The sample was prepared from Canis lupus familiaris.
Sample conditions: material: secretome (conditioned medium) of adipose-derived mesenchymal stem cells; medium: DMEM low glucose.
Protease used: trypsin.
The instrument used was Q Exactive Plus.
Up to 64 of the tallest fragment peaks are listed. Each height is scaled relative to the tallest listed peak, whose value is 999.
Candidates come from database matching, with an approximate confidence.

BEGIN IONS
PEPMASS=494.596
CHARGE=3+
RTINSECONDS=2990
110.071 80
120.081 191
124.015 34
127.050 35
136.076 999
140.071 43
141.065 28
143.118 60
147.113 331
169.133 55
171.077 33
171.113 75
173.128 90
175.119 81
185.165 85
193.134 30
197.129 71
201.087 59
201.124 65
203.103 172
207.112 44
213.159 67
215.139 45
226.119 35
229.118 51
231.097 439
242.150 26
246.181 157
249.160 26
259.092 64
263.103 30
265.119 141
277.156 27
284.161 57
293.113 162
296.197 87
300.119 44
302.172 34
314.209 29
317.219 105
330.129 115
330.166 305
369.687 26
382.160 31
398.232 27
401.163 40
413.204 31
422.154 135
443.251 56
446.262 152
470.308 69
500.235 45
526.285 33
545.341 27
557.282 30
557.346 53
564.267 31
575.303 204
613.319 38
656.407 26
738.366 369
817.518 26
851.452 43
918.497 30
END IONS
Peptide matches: {"TEVLTSLYEEAVK": 0.99}
Share of listed intensity explained: 79%
Bond coverage: 10 of 12
From protein: Alpha-2-macroglobulin (A2M, Q7SIH1)
Position in protein: 1201-1213
Observed mass: 1480.766 Da
Order not fixed by the main ion series: T1-E2, T5-S6
Assignments: 136.076 imm(Y); 231.097 b2; 738.366 y6; 147.113 y1; 330.166 b3; 575.303 y5; 203.103 a2; 293.113 YE internal; 246.181 y2; 446.262 y4; 265.119 YE-CO internal; 422.154 YEE internal; 330.129 EEA internal; 317.219 y3; 173.128 SL-CO internal; 296.197 VLT-H2O internal; 185.165 VL-CO internal; 171.113 AV internal; 197.129 LT-H2O internal; 213.159 VL internal; 201.124 SL internal; 259.092 EE internal; 143.118 AV-CO internal; 201.087 EA internal; 443.251 b4; 229.118 EV internal; 215.139 LT internal; 851.452 y7; 613.319 b6-H2O; 302.172 a3; 526.285 b5-H2O; 314.209 VLT internal; 277.156 LY internal; 369.687 y6++; 249.160 LY-CO internal